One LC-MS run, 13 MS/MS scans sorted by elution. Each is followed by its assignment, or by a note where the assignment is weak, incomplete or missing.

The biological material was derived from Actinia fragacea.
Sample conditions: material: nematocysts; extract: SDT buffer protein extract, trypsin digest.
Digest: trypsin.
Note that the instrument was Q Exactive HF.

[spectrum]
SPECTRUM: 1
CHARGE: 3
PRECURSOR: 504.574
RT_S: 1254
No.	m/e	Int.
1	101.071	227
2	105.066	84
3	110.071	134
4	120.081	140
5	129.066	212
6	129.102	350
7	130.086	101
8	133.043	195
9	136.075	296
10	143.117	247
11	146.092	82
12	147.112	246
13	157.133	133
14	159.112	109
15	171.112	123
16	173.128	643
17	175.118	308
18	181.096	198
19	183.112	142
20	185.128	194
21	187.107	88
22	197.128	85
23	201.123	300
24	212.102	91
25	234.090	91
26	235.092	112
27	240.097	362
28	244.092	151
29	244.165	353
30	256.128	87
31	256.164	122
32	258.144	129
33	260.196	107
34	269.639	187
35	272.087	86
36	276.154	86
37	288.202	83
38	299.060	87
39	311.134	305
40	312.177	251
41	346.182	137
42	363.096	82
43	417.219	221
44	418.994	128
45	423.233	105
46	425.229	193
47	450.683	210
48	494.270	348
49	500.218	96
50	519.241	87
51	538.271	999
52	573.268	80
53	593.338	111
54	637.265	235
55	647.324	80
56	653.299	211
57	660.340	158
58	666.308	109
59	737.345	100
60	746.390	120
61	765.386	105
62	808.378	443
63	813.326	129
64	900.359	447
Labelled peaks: 175.118: y1; 312.177: y2; 538.271: y4; 269.639: y4^2; 653.299: y5; 813.326: y6; 900.359: y7; 450.683: y7^2; 500.218: y8^2; 240.097: b2-NH3; 311.134: b3-NH3; 423.233: b4-H2O; 494.270: b5-H2O; 593.338: b6-H2O; 101.071: a1; 256.164: internal-ALA; 258.144: internal-AVS; 363.096: internal-SC[Carbamidomethyl]D; 110.071: Imm-H; 133.043: Imm-C(cam)
Top hit: QQALAVSC[Carbamidomethyl]DPEHR selected as M+1 (prob. 0.99)

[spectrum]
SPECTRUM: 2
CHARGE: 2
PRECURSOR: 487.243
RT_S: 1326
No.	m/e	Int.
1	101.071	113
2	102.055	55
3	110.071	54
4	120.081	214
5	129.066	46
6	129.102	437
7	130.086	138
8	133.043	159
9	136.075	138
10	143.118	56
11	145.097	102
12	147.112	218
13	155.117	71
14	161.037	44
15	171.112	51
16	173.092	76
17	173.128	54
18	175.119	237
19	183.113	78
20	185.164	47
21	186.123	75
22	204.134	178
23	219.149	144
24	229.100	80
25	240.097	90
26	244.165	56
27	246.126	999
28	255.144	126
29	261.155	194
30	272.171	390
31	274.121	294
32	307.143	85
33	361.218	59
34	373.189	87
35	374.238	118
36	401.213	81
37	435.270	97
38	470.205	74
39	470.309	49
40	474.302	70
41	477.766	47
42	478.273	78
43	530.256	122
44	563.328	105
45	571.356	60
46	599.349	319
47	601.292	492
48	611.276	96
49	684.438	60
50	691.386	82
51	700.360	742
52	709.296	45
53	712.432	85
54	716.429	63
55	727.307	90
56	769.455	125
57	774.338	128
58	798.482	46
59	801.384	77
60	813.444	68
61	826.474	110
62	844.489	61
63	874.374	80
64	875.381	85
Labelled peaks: no ion series assigned
Top hit: not identified

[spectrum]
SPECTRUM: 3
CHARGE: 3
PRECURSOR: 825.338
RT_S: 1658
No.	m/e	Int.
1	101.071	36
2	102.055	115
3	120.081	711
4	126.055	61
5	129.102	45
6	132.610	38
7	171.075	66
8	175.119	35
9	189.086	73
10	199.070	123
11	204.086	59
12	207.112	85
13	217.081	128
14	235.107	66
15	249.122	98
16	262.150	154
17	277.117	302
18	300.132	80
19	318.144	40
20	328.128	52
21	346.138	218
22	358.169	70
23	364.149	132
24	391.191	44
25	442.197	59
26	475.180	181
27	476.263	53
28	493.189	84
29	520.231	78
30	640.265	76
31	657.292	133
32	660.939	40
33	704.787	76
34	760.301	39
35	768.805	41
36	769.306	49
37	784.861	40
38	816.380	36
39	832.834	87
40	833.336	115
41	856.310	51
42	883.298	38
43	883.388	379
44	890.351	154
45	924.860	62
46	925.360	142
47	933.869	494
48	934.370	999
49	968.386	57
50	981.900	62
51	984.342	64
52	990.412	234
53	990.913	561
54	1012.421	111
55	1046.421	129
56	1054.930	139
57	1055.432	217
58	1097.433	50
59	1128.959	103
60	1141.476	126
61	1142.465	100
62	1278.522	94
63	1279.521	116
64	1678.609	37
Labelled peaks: 175.119: y1; 262.150: y2; 391.191: y3; 520.231: y4; 657.292: y5; 883.388: y7; 442.197: y7^2; 1012.421: y8; 1141.476: y9; 1278.522: y10; 768.805: y12^2; 832.834: y13^2; 890.351: y14^2; 933.869: y15^2; 990.412: y16^2; 1054.930: y17^2; 217.081: b2; 364.149: b3; 493.189: b4; 640.265: y5-NH3; 769.306: y6-NH3; 760.301: y12-NH3^2; 924.860: y15-H2O^2; 925.360: y15-NH3^2; 981.900: y16-NH3^2; 1046.421: y17-NH3^2; 199.070: b2-H2O; 346.138: b3-H2O; 475.180: b4-H2O; 968.386: b16-NH3^2; 1097.433: b18-NH3^2; 102.055: a1; 189.086: a2; 207.112: internal-SF-CO; 235.107: internal-SF; 249.122: internal-FE-CO; 277.117: internal-FE; 101.071: Imm-Q; 120.081: Imm-F; 833.336: y13^2 isotope; 934.370: y15^2 isotope; 990.913: y16^2 isotope; 1055.432: y17^2 isotope; 1279.521: y10 isotope
Top hit: ESFEISDQEEHEEPEHEESR selected as M+2 (prob. 0.99)

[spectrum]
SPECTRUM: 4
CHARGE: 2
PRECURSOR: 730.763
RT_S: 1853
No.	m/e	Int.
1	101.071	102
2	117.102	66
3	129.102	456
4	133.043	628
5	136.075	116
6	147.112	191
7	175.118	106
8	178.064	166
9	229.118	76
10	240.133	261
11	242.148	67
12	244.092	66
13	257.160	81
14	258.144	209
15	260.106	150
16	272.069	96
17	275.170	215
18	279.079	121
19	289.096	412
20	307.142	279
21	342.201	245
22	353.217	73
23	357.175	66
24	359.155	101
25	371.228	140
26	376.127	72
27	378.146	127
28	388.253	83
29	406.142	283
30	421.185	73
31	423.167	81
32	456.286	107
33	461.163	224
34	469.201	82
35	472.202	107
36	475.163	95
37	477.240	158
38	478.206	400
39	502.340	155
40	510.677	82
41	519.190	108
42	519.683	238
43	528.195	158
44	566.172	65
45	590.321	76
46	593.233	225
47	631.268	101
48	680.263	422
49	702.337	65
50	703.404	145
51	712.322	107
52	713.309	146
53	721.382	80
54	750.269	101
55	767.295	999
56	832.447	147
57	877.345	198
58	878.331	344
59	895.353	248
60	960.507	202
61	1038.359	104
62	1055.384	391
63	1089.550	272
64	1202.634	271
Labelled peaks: 147.112: y1; 307.142: y2; 421.185: y3; 478.206: y4; 593.233: y5; 680.263: y6; 767.295: y7; 895.353: y8; 1055.384: y9; 528.195: y9^2; 406.142: b3; 566.172: b4; 129.102: y1-H2O; 750.269: y7-NH3; 877.345: y8-H2O; 878.331: y8-NH3; 1038.359: y9-NH3; 519.190: y9-H2O^2; 519.683: y9-NH3^2; 279.079: a2; 378.146: a3; 260.106: internal-VC[Carbamidomethyl]; 289.096: internal-C[Carbamidomethyl]Q; 376.127: internal-C[Carbamidomethyl]QS; 423.167: internal-YVC[Carbamidomethyl]; 101.071: Imm-Q; 133.043: Imm-C(cam); 136.075: Imm-Y
Top hit: C[Pyro-carbamidomethyl]YVC[Carbamidomethyl]QSSDGNC[Carbamidomethyl]K (prob. 0.70)

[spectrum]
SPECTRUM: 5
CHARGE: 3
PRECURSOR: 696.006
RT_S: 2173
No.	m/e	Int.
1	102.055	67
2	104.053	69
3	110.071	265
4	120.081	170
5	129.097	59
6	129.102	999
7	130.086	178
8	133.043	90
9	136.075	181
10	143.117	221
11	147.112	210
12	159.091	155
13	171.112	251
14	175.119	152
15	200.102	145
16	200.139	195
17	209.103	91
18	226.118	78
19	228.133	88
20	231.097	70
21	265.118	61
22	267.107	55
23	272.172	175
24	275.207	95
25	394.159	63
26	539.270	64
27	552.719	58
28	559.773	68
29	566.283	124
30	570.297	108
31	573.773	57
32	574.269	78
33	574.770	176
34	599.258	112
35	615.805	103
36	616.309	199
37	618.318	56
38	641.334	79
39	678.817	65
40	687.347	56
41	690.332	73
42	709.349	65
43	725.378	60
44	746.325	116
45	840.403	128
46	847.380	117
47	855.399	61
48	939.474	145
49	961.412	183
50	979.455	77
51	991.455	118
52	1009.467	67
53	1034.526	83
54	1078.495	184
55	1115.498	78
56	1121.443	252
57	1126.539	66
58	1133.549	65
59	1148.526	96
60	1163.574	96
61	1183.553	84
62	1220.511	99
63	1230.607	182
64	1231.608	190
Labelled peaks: 147.112: y1; 275.207: y2; 725.378: y6; 840.403: y7; 939.474: y8; 1133.549: y10; 1230.607: y11; 615.805: y11^2; 855.399: b6; 1009.467: b8; 573.773: b9^2; 129.102: y1-H2O; 130.086: y1-NH3; 991.455: b8-H2O; 394.159: internal-TYE; 102.055: Imm-E; 110.071: Imm-H; 120.081: Imm-F; 136.075: Imm-Y; 159.091: Imm-W; 616.309: y11^2 isotope; 1231.608: y11 isotope
Top hit: KTYEFWPGHVDTEGYKK selected as M+1 (prob. 0.99)

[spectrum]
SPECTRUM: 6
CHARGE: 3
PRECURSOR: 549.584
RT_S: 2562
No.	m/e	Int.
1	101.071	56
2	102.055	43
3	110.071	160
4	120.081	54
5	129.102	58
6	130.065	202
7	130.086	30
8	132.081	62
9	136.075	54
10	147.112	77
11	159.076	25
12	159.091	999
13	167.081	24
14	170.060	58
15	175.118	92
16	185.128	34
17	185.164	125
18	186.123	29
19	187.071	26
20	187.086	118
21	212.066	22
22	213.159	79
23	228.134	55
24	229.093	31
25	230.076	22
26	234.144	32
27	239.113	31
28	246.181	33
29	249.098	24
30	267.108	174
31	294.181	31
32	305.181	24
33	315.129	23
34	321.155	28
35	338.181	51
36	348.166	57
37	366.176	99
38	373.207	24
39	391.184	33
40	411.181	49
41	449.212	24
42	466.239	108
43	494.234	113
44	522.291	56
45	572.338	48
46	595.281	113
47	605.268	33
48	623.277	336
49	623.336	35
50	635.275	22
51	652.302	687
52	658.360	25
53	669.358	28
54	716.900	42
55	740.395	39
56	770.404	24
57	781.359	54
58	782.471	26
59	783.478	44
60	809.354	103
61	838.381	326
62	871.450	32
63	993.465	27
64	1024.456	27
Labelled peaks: no ion series assigned
Top hit: none found

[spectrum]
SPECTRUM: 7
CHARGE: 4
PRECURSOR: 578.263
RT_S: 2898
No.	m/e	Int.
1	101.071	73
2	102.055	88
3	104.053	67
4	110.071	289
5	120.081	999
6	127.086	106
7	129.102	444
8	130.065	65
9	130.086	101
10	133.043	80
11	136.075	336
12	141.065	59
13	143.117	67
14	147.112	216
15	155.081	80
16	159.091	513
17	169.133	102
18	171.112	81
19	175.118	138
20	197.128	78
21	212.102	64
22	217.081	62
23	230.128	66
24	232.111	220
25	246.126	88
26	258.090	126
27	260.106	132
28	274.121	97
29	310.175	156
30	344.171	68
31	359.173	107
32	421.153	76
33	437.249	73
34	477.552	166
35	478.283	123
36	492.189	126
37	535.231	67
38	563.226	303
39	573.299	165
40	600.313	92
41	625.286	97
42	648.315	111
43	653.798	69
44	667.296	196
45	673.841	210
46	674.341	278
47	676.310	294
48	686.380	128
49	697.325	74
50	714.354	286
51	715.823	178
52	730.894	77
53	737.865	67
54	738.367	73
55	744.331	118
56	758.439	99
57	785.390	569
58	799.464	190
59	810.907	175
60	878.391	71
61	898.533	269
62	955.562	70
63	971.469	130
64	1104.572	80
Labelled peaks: 310.175: y2; 878.391: y8; 667.296: y13^2; 715.823: y14^2; 477.552: y14^3; 744.331: y15^2; 258.090: b2; 421.153: b3; 492.189: b4; 563.226: b5; 676.310: b6; 535.231: a5; 648.315: a6; 212.102: internal-GPG; 359.173: internal-FGPG; 102.055: Imm-E; 110.071: Imm-H; 120.081: Imm-F; 133.043: Imm-C(cam); 136.075: Imm-Y
Top hit: PC[Carbamidomethyl]YAALFGPGGFGHGGTESHKY (prob. 0.90)

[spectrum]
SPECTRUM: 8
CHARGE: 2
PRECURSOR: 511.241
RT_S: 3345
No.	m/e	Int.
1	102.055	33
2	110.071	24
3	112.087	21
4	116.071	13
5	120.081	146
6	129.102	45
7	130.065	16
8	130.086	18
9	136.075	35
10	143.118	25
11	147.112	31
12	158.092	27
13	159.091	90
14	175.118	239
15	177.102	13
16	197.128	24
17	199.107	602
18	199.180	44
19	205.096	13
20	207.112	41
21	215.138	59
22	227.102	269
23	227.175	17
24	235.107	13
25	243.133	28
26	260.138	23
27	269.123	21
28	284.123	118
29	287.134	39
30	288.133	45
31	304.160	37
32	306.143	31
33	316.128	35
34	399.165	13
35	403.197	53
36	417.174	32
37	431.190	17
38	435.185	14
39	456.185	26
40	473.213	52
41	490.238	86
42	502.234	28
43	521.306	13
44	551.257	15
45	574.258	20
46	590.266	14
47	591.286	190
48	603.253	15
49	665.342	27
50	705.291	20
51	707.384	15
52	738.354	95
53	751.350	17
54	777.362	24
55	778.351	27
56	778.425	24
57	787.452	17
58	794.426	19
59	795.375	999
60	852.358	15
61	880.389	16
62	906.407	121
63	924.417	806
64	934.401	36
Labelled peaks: 175.118: y1; 304.160: y2; 490.238: y3; 591.286: y4; 738.354: y5; 795.375: y6; 924.417: y7; 227.102: b2; 284.123: b3; 431.190: b4; 158.092: y1-NH3; 287.134: y2-NH3; 473.213: y3-NH3; 574.258: y4-NH3; 777.362: y6-H2O; 778.351: y6-NH3; 906.407: y7-H2O; 199.107: a2; 403.197: a4; 502.234: p-H2O^2; 177.102: internal-GF-CO; 205.096: internal-GF; 260.138: internal-TW-CO; 288.133: internal-TW; 306.143: internal-GFT; 316.128: internal-WE; 399.165: internal-TWE-H2O; 417.174: internal-TWE; 435.185: internal-EGFT; 102.055: Imm-E; 112.087: Imm-R-NH3; 120.081: Imm-F; 159.091: Imm-W
Top hit: PEGFTWER (prob. 0.99)

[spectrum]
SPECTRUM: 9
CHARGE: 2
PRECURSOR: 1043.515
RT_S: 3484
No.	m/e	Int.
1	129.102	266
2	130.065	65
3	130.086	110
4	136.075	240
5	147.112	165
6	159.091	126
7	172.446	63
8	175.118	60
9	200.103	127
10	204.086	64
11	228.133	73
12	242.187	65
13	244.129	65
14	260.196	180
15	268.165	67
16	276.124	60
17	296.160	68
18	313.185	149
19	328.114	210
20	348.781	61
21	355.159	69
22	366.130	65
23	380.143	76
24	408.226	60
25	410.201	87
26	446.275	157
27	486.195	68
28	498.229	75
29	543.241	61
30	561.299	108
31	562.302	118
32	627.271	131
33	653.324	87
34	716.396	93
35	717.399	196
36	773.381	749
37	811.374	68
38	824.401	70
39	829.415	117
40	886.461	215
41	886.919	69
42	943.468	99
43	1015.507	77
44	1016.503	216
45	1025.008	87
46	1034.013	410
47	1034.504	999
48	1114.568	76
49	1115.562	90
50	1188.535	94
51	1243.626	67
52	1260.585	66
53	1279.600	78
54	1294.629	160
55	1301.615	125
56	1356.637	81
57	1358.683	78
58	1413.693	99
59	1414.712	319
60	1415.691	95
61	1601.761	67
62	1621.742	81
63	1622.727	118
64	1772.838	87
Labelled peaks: 147.112: y1; 260.196: y2; 446.275: y3; 561.299: y4; 773.381: y6; 886.461: y7; 1015.507: y8; 1114.568: y9; 1243.626: y10; 1414.712: y12; 829.415: y14^2; 1772.838: y15; 886.919: y15^2; 943.468: y16^2; 200.103: b2; 313.185: b3; 543.241: b5; 129.102: y1-H2O; 130.086: y1-NH3; 242.187: y2-H2O; 296.160: b3-NH3; 410.201: b4-H2O; 653.324: b6-H2O; 824.401: b8-H2O; 1294.629: b12-H2O; 1621.742: b15-H2O; 1622.727: b15-NH3; 811.374: b15-H2O^2; 1034.013: p-H2O^2; 1034.504: p-NH3^2; 244.129: internal-DK; 328.114: internal-PDD; 159.091: Imm-W; 562.302: y4 isotope; 1016.503: y8 isotope; 1115.562: y9 isotope
Top hit: QAIDDKGNQ[Deamidated]VELPDDWLK selected as M+1 (prob. 0.65); QAIDDKGN[Deamidated]QVELPDDWLK selected as M+1 (prob. 0.25)

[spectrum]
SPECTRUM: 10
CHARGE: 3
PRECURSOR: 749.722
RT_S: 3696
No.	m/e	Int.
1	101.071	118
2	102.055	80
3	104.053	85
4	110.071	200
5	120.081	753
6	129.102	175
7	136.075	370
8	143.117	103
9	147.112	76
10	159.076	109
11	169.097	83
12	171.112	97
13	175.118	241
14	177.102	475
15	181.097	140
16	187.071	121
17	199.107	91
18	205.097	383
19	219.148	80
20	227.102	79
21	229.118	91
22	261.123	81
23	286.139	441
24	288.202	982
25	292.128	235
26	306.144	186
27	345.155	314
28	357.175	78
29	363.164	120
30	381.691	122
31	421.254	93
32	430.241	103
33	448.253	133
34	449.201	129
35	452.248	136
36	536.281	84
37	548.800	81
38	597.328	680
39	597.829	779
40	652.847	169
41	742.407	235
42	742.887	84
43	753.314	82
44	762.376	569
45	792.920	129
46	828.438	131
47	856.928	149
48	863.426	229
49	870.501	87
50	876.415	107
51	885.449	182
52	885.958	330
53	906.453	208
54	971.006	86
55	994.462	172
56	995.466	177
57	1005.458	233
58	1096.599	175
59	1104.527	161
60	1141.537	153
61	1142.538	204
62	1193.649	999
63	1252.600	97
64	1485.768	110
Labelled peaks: 175.118: y1; 288.202: y2; 742.407: y6; 870.501: y7; 1096.599: y9; 548.800: y9^2; 1193.649: y10; 597.328: y10^2; 742.887: y12^2; 885.449: y15^2; 205.097: b2; 306.144: b3; 363.164: b4; 652.847: y11-NH3^2; 345.155: b4-H2O; 177.102: a2; 143.117: internal-GI-CO; 159.076: internal-TG; 171.112: internal-GI; 187.071: internal-DA; 199.107: internal-PE-CO; 227.102: internal-PE; 229.118: internal-ID; 286.139: internal-GID; 292.128: internal-YQ; 357.175: internal-GIDA; 449.201: internal-DAVY; 452.248: internal-PPEK; 101.071: Imm-Q; 102.055: Imm-E; 120.081: Imm-F; 136.075: Imm-Y; 597.829: y10^2 isotope; 885.958: y15^2 isotope
Top hit: GFTGIDAVYQPPEKPELDLR selected as M+2 (prob. 0.55); GFTGIDAVYQ[Deamidated]PPEKPELDLR selected as M+1 (prob. 0.45)
The extra dalton could be deamidation or an isotope peak.

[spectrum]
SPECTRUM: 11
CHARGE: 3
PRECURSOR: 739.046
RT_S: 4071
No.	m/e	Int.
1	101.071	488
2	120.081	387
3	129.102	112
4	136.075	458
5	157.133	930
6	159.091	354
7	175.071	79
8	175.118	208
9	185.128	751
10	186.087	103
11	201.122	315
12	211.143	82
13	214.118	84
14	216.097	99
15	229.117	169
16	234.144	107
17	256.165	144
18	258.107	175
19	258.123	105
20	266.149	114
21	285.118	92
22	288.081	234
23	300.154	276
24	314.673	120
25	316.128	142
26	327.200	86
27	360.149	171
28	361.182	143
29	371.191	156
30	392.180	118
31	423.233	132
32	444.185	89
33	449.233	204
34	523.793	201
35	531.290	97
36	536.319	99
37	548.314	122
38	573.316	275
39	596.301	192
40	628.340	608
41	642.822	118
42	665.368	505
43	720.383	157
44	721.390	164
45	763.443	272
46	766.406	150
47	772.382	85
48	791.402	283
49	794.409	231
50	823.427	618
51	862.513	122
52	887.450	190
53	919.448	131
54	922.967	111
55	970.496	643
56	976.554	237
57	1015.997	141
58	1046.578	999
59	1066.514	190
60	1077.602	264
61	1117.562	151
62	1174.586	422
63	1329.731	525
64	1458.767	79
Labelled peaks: 175.118: y1; 573.316: y5; 720.383: y6; 1046.578: y9; 523.793: y9^2; 1329.731: y12; 665.368: y12^2; 1458.767: y13; 794.409: y14^2; 887.450: y15^2; 922.967: y16^2; 1015.997: y18^2; 185.128: b2; 256.165: b3; 371.191: b4; 423.233: y7-NH3^2; 157.133: a2; 211.143: internal-PL; 258.107: internal-ADA; 258.123: internal-AW; 300.154: internal-LAD; 316.128: internal-WE; 327.200: internal-P[Oxidation]AK[Methyl]; 444.185: internal-ADAW; 120.081: Imm-F; 159.091: Imm-W
Top hit: ALADAWEEPSVP[Oxidation]AK[Methyl]FPLGMR (prob. 0.40)

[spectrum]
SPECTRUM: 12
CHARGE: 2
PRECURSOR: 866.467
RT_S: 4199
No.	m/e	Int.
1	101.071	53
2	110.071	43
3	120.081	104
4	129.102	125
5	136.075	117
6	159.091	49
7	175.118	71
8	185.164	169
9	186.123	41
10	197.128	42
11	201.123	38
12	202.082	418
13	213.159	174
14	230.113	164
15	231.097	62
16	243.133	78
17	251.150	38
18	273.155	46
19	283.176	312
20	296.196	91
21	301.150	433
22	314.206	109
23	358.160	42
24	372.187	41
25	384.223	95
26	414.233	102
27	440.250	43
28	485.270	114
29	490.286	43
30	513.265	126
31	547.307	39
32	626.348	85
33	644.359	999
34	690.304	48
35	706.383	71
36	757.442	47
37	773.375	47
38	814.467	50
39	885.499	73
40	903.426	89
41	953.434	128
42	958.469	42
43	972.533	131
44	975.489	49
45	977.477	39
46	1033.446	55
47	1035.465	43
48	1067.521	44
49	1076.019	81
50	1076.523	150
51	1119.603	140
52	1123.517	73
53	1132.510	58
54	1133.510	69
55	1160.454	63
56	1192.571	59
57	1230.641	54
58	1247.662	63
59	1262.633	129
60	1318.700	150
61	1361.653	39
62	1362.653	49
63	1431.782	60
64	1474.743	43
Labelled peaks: 490.286: y4; 547.307: y5; 644.359: y6; 757.442: y7; 814.467: y8; 885.499: y9; 972.533: y10; 1119.603: y11; 1247.662: y12; 1318.700: y13; 1431.782: y14; 202.082: b2; 301.150: b3; 414.233: b4; 485.270: b5; 975.489: b10; 243.133: y2-H2O; 626.348: y6-H2O; 1230.641: y12-NH3; 958.469: b10-NH3; 273.155: a3; 185.164: internal-VL-CO; 186.123: internal-GK; 213.159: internal-VL; 231.097: internal-TE; 283.176: internal-PGK; 384.223: internal-PGKT; 513.265: internal-PGKTE; 101.071: Imm-Q; 120.081: Imm-F
Top hit: SNVLAQFSAGLPGKTEL (prob. 0.75)

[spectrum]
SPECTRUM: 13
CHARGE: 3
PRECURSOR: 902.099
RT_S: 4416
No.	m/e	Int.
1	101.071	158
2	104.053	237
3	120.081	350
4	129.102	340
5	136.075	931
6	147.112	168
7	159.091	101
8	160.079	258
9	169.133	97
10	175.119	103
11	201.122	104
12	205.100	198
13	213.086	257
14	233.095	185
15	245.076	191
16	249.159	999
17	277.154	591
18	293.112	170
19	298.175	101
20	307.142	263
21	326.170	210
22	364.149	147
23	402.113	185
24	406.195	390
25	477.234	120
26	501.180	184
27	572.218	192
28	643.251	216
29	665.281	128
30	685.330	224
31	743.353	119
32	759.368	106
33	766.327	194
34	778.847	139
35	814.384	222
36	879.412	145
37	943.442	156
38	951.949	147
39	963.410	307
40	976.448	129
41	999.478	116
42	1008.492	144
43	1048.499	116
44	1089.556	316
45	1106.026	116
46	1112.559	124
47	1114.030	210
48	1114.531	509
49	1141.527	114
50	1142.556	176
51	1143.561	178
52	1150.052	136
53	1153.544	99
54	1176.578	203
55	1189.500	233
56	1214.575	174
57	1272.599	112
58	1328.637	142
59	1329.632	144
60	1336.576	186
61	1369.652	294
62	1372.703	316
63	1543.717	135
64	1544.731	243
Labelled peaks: 147.112: y1; 307.142: y2; 814.384: y6; 943.442: y7; 1143.561: y9; 1329.632: y10; 1544.731: y12; 951.949: y15^2; 1008.492: y16^2; 1114.531: y18^2; 1150.052: y19^2; 1214.575: y20^2; 277.154: b2; 406.195: b3; 477.234: b4; 129.102: y1-H2O; 999.478: y16-H2O^2; 1106.026: y18-NH3^2; 1141.527: y19-NH3^2; 1142.556: b10-H2O; 1543.717: b13-H2O; 249.159: a2; 201.122: internal-LS; 213.086: internal-PD; 293.112: internal-YE; 326.170: internal-PDI; 364.149: internal-YEA; 101.071: Imm-Q; 104.053: Imm-M; 136.075: Imm-Y; 159.091: Imm-W
Top hit: IYEAPDIMNLSQWSLQ[Deamidated]HEIQC[Carbamidomethyl]K (prob. 0.90); IYEAPDIMNLSQWSLQHEIQ[Deamidated]C[Carbamidomethyl]K (prob. 0.05)
Same sequence; the site is what is uncertain.